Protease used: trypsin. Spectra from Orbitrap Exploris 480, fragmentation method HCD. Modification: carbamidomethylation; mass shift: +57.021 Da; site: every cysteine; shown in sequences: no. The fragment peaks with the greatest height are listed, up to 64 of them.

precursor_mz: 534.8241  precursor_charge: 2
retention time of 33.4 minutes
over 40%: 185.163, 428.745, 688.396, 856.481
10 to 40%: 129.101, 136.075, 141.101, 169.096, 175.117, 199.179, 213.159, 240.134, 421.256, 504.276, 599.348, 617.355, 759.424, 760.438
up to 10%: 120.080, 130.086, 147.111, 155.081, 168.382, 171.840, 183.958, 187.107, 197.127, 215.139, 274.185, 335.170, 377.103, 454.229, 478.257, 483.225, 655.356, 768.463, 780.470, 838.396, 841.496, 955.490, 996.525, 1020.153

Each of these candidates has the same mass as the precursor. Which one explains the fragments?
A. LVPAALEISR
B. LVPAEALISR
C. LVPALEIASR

Answer: A
Count the b and y ions that match: 8 for A, 6 for B and 6 for C.

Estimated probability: 99%
Ion assignments:
141.101: internal-PA-CO
169.096: internal-PA
175.117: y1
185.163: a2
197.127: internal-VP
213.159: b2
240.134: internal-PAA
428.745: y8(2+)
504.276: y4
599.348: y5-H2O
617.355: y5
688.396: y6
759.424: y7
856.481: y8